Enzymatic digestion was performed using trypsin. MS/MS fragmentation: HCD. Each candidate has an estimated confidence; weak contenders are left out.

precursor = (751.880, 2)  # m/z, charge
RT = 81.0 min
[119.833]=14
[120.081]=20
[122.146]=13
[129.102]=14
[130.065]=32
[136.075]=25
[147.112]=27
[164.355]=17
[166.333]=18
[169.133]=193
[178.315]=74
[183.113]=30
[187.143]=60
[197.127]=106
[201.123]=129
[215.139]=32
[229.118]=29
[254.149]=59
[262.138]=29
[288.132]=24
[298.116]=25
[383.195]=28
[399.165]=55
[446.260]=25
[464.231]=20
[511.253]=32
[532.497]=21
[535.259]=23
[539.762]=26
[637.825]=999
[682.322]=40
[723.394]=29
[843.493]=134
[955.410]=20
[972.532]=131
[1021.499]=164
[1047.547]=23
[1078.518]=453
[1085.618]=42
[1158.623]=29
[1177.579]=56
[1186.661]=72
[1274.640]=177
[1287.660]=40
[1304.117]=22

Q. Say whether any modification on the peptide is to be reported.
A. None.

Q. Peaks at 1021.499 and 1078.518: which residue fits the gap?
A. Observed 57.019, residue mass 57.021, matched to glycine (G).

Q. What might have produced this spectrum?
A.
- EVPVGPELFAAMDK | 99%

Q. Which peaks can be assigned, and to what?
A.
* 120.081 = imm(F)
* 129.102 = y(1)-18
* 147.112 = y(1)
* 169.133 = internal-VP-28
* 197.127 = internal-VP
* 201.123 = a(2)
* 229.118 = b(2)
* 254.149 = internal-PVG
* 262.138 = y(2)
* 511.253 = y(9)^2
* 535.259 = y(5)
* 539.762 = y(10)^2
* 637.825 = y(12)^2
* 682.322 = y(6)
* 1021.499 = y(9)
* 1078.518 = y(10)
* 1177.579 = y(11)
* 1274.640 = y(12)

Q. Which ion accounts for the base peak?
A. The peak at m/z 637.825 is y(12)^2: the last 12 residues (PVGPELFAAMDK), charge 2+.

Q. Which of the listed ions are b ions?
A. b2.